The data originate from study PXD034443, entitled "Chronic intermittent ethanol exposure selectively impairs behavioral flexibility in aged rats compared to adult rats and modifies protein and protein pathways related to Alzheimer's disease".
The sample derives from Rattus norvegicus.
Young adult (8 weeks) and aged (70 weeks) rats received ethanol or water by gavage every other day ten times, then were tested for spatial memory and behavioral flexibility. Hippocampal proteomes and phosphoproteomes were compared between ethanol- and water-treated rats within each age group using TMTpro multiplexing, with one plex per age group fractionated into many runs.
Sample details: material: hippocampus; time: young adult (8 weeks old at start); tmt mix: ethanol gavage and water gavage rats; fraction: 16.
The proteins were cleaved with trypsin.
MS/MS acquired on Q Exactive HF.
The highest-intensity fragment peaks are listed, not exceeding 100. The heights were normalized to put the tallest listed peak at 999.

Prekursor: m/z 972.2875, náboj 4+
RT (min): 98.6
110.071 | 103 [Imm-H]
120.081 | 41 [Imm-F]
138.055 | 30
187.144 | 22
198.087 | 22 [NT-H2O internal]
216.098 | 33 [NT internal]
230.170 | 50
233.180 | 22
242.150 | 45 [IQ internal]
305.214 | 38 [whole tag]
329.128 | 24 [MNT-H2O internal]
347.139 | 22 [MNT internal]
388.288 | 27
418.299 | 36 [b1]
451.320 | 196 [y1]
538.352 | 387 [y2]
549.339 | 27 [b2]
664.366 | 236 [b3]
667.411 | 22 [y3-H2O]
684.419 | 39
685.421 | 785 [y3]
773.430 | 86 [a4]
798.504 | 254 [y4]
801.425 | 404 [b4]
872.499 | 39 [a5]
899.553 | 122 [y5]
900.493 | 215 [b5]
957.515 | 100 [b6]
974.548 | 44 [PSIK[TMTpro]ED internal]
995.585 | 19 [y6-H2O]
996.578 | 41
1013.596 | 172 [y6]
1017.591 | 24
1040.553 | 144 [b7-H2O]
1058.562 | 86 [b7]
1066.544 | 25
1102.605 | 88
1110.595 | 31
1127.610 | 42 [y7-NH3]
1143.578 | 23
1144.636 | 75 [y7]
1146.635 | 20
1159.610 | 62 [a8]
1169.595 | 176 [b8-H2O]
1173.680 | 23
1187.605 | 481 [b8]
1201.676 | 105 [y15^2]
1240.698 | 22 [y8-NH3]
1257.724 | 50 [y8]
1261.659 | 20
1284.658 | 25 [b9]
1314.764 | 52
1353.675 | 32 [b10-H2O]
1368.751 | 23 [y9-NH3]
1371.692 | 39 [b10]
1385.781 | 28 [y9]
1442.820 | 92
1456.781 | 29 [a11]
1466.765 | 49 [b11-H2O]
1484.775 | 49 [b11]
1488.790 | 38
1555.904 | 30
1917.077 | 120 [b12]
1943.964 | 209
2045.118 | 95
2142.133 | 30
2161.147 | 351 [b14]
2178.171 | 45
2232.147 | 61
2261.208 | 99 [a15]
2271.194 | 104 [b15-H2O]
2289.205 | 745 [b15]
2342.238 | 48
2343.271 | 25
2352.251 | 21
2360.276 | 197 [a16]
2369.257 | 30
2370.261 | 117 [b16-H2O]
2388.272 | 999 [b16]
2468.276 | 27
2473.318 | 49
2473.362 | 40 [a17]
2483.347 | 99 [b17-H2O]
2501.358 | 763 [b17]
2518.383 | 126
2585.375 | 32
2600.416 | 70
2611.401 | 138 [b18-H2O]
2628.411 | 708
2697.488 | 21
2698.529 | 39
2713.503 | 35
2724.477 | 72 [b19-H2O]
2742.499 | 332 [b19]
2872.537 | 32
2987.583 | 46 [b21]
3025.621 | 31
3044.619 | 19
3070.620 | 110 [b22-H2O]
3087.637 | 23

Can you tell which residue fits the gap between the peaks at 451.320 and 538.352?
They sit 87.032 apart, and that matches serine (S) (residue mass 87.032).

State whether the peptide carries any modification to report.
Yes, a TMTpro tag on the N-terminus, a TMTpro tag on K12 and a TMTpro tag on K26.

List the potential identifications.
[TMTpro]-LMDHVGTEPSIK[TMTpro]EDQVIQLMNTIFSK[TMTpro]
Confidence: very high
Runners-up: -